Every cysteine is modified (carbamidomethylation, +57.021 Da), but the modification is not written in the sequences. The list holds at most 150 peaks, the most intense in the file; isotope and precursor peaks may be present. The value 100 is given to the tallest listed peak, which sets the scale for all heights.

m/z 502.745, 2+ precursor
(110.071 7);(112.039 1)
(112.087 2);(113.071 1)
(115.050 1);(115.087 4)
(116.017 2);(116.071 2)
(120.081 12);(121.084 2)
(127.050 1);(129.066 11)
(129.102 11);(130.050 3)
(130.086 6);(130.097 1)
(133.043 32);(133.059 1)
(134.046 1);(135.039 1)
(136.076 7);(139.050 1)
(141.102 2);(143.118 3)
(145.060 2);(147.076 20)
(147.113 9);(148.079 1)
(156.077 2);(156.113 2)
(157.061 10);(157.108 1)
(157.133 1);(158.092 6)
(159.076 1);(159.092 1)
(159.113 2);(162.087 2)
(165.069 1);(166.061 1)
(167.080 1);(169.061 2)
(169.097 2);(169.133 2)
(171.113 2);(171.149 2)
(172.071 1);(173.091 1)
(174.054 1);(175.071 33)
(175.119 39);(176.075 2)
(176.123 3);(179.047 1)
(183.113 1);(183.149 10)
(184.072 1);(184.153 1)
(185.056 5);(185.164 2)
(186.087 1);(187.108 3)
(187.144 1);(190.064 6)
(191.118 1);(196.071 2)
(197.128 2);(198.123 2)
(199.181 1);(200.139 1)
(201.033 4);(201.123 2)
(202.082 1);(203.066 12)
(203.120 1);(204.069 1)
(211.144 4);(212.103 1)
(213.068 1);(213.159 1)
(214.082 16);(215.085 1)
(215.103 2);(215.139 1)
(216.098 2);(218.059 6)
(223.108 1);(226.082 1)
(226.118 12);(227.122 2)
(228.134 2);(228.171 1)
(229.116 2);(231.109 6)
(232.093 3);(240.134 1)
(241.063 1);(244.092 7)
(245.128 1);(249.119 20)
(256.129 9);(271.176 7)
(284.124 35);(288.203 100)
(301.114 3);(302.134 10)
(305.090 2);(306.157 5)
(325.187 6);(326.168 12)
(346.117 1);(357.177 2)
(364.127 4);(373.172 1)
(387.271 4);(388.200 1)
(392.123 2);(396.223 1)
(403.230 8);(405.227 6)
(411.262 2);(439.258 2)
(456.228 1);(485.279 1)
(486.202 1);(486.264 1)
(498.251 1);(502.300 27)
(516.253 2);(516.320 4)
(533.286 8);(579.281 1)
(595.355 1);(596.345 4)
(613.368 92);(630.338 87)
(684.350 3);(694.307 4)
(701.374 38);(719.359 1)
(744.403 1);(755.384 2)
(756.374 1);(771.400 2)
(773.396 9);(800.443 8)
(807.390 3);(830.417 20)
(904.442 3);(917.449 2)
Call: SSGCPIDIR, 99%
PTMs: only the fixed ones
Intensity explained: 49%
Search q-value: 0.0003
Measured neutral mass: 1003.475 Da
Fragment ions: 112.087 -> R-NH3 immonium, 127.050 -> int SG-H2O, 133.043 -> C(cam) immonium, 134.046 -> C(cam) immonium isotope, 145.060 -> int SG, 147.076 -> a2, 148.079 -> a2 isotope, 157.061 -> b2-H2O, 157.108 -> y1-H2O, 158.092 -> y1-NH3, 175.071 -> b2, 175.119 -> y1, 176.075 -> b2 isotope, 176.123 -> y1 isotope, 183.149 -> int PI-CO, 184.153 -> int PI-CO isotope, 190.064 -> int GC-CO, 201.123 -> int ID-CO, 211.144 -> int PI, 214.082 -> b3-H2O, 215.085 -> b3-H2O isotope, 218.059 -> int GC, 229.116 -> int ID, 232.093 -> b3, 271.176 -> y2-NH3, 288.203 -> y2, 305.090 -> int SGC, 326.168 -> int PID, 364.127 -> a4, 392.123 -> b4, 403.230 -> y3, 439.258 -> int PIDI, 486.202 -> int CPID, 595.355 -> y5-H2O, 596.345 -> y5-NH3, 613.368 -> y5, 755.384 -> y6-H2O, 756.374 -> y6-NH3, 773.396 -> y6, 830.417 -> y7, 917.449 -> y8

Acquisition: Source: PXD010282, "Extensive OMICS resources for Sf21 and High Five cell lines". Organisms in this study: Spodoptera frugiperda and Trichoplusia ni. Sample details: strain: Sf21; material: cells; extract: tryptic peptides, high pH reversed-phase prefractionated; method: MaxQuant Andromeda peak list, HCD FTMS. Proteins were digested with trypsin. Fragments with a clear isotope pattern were recalculated as singly charged ions.